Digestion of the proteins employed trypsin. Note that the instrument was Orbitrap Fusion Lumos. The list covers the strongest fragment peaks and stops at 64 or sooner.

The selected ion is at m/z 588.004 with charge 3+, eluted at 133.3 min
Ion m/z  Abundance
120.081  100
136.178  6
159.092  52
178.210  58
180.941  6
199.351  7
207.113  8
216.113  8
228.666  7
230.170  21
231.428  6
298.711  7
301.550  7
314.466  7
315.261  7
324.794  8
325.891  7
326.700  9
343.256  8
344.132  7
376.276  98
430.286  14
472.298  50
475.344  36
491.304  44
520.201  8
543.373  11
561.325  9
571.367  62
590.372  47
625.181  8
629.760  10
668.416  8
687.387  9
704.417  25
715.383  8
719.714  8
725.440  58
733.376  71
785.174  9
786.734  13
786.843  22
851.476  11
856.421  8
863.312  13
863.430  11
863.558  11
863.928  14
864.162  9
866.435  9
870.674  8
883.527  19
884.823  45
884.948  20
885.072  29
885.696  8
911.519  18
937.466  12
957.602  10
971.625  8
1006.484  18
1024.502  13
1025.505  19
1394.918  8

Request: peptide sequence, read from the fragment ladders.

Precursor neutral mass is 1760.990 Da (m/z 588.004, charge state 3+).

y ions, from the C-terminus, starting at water plus a proton (19.018):
y1 376.276: +357.258 = K(+229.16)
y2 475.344: +99.068 = V
y3 590.372: +115.028 = D
y4 704.417: +114.045 = N
y5 851.476: +147.059 = F
Delta (MH+ - last y): 910.52 = a gap of unknown composition

b ions: N-terminus first, starting mass one proton (1.007):
b1 343.256: +342.249 = L/I with the terminal +229.16
b2 472.298: +129.042 = E
b3 571.367: +99.069 = V
b4 668.416: +97.049 = P
b5 725.440: +57.024 = G
b6 911.519: +186.079 = W

Match: [TMT6plex]-IEVPGWFNDVK[TMT6plex], calculated mass 1760.987 Da. These steps cannot tell L from I.

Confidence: secure, 99%
Ion assignments:
120.081 imm. F
159.092 imm. W
230.170 intact tag
315.261 a1
343.256 b1
376.276 y1
472.298 b2
475.344 y2
543.373 a3
571.367 b3
590.372 y3
668.416 b4
687.387 y4-NH3
704.417 y4
725.440 b5
851.476 y5
883.527 a6
911.519 b6
Another precursor seems to contribute: [TMT6plex]-TVMGDFGSFVDK[TMT6plex] (3+), giving b2 430.286, y2 491.304, b3 561.325, b5 733.376, b7 937.466, b8 1024.502